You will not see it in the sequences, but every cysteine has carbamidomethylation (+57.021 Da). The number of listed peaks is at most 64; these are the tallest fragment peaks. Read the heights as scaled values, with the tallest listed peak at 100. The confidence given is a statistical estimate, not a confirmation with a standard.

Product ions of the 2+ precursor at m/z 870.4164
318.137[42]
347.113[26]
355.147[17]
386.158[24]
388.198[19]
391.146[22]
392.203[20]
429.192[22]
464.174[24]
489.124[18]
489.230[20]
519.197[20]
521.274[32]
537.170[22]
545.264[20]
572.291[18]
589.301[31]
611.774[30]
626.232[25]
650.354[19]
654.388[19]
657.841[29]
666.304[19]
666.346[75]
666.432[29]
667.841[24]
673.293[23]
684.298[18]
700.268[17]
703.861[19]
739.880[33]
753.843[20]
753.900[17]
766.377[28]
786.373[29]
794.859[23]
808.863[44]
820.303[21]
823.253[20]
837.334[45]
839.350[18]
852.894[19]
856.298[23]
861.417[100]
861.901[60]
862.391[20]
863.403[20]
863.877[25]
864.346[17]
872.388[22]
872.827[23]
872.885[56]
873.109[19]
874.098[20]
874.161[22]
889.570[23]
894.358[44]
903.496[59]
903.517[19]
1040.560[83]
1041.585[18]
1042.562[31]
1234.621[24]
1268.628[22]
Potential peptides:
1. CTFPGHHGPVYALQR, 99%
Modified residues: only the fixed ones | Mass error: -10.3 ppm | Bond coverage: 8 of 14 | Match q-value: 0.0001 | Neutral mass: 1738.818 Da | Residues the ladder does not order: C1-T2, P9-V10, Y11-R15
Fragment matches: 391.146 (b3-H2O) | 429.192 (int(PGHH)) | 589.301 (y10++) | 650.354 (y5) | 657.841 (y12-NH3++) | 666.346 (y12++) | 739.880 (y13++) | 837.334 (b7) | 861.417 (p-H2O++) | 861.901 (p-NH3++) | 894.358 (b8) | 903.496 (y8) | 1040.560 (y9) | 1234.621 (y11)

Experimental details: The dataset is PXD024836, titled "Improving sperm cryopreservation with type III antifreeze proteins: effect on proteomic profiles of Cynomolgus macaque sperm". Conditions of this sample: organism: Macaca fascicularis; material: sperm. The enzyme used for digestion was trypsin. The instrument was timsTOF Pro.